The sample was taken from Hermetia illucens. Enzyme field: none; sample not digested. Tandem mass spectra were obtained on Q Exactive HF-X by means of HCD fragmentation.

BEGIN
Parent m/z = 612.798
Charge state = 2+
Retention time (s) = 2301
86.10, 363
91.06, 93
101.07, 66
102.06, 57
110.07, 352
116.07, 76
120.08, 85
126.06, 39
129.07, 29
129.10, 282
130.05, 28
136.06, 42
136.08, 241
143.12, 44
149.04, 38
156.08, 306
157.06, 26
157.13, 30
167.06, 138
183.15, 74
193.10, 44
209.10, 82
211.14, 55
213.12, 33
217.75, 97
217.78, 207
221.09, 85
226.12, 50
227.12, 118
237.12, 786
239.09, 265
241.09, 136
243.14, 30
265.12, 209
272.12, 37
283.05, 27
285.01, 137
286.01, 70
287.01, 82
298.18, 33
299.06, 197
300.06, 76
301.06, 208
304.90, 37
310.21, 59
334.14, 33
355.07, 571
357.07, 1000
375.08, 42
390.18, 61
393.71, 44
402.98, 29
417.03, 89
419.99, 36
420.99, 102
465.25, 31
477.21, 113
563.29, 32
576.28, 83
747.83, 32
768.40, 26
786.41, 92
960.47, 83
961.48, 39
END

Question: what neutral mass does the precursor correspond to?
1223.581 Da, the result of (m/z minus 1.00728) times 2.

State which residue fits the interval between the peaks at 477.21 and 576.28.
Here the gap is 99.07, a match for valine (V) with its residue mass of 99.07.

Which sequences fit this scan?
TYSSPIVSYAH
ID confidence: firm, 99%

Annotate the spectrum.
y1+: 156.08
y2+: 227.12
y3+: 390.18
y4+: 477.21
y5+: 576.28
y7+: 786.41
y7++: 393.71
y9+: 960.47
b2+: 265.12
y2-H2O+: 209.10
y7-H2O+: 768.40
b3-H2O+: 334.14
a2+: 237.12
internal SSP: 272.12
internal SPI: 298.18
internal PIV: 310.21
L/I immonium: 86.10
H immonium: 110.07
Y immonium: 136.08

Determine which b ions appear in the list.
b2.

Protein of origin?
Larval cuticle protein A2B (HERILL_LOCUS7060, A0A7R8UNM5), residues 161 to 171.

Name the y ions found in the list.
y1, y2, y3, y4, y5, y7 and y9.

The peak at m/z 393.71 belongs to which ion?
The signal at m/z 393.71 corresponds to y7++, namely the last 7 residues (PIVSYAH), charge 2+.